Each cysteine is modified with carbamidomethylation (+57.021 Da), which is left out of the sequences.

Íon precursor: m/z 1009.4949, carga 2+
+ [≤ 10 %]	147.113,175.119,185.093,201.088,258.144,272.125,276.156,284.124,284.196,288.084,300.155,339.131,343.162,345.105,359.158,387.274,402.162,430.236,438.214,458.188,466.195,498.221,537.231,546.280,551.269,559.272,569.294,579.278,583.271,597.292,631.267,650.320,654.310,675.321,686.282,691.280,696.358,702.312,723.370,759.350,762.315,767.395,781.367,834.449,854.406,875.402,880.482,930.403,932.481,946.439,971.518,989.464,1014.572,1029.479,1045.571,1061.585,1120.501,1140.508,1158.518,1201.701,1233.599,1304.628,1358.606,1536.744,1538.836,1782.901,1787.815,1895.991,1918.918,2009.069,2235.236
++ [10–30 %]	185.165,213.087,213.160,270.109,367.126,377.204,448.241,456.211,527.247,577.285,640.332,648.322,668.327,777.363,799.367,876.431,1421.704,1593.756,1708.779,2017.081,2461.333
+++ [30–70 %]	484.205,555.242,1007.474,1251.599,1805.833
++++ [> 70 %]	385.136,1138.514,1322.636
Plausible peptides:
1. VLPDGDVAIMMVEAEATEK [high, 99%]
Elemental formula: C86H144N20O31S2
Precursor mass error: +0.2 ppm
Protein match: Polyribonucleotide nucleotidyltransferase (pnp, A0ABY3YWZ8)
Residues: 190-208
Observed mass: 2016.975 Da
What each peak is: 147.113 = y_1; 185.093 = int. PD-CO; 185.165 = a_2; 201.088 = int. EA; 213.087 = int. PD; 213.160 = b_2; 258.144 = y_2-H2O; 270.109 = int. PDG; 272.125 = int. GDV; 276.156 = y_2; 284.196 = int. VAI; 288.084 = int. DGD; 300.155 = int. VEA; 343.162 = int. GDVA; 377.204 = y_3; 385.136 = int. PDGD; 448.241 = y_4; 484.205 = int. PDGDV; 555.242 = int. PDGDVA; 559.272 = y_5-H2O; 569.294 = a_6; 577.285 = y_5; 579.278 = b_6-H2O; 597.292 = b_6; 648.322 = y_6; 696.358 = b_7; 759.350 = y_7-H2O; 767.395 = b_8; 777.363 = y_7; 876.431 = y_8; 880.482 = b_9; 989.464 = y_9-H2O; 1007.474 = y_9; 1120.501 = y_10-H2O; 1138.514 = y_10; 1233.599 = y_11-H2O; 1251.599 = y_11; 1304.628 = y_12-H2O; 1322.636 = y_12; 1421.704 = y_13; 1536.744 = y_14; 1593.756 = y_15; 1708.779 = y_16; 1787.815 = y_17-H2O; 1805.833 = y_17; 1918.918 = y_18

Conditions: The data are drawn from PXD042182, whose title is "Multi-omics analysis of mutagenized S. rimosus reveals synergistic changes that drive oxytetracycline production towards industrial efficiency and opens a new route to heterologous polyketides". This sample is of Streptomyces rimosus subsp. rimosus origin. Sample conditions: material: cells. Digestion: trypsin. Mass spectrometer: Q Exactive HF. These are deconvoluted peaks, so an ion of higher charge, the precursor included, can appear at its 1+ m/z.